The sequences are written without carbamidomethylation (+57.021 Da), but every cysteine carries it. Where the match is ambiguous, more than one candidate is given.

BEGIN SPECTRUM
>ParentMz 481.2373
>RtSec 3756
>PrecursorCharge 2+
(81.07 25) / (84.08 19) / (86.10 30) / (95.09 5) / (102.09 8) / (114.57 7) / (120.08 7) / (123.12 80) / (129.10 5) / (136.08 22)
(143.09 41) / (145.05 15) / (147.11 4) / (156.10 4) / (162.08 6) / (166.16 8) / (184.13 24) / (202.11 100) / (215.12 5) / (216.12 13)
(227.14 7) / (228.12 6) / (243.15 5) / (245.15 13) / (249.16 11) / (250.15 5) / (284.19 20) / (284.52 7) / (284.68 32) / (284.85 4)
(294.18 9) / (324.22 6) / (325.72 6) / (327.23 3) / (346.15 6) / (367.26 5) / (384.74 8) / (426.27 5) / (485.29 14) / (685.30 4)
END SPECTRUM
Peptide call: LYDFEFK
Confidence: 90%
Other candidates: none
Monoisotopic mass: 960.4593 Da
Bonds covered: 2 of 6
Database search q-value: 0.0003
Protein match: Photosystem II oxygen evolution complex protein PsbP (Esi_0254_0023, D8LJF7)
Residues: 179-185
Observed mass: 960.460 Da
Order not fixed by the main ion series: L1-E5
Identified fragments:
147.11,y1
294.18,y2
129.10,y1-H2O
249.16,a2
84.08,immonium K-NH3
86.10,immonium L/I
120.08,immonium F
136.08,immonium Y

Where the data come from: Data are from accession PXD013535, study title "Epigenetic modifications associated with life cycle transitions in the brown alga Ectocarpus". The material is from Ectocarpus siliculosus. Experimental condition: strain: Ec32; material: histones from isolated nuclei; extract: acid-extracted histones, SDS-PAGE gel band, protease digest. Cleaved with trypsin. Which instrument and fragmentation? Q Exactive HF-X and HCD.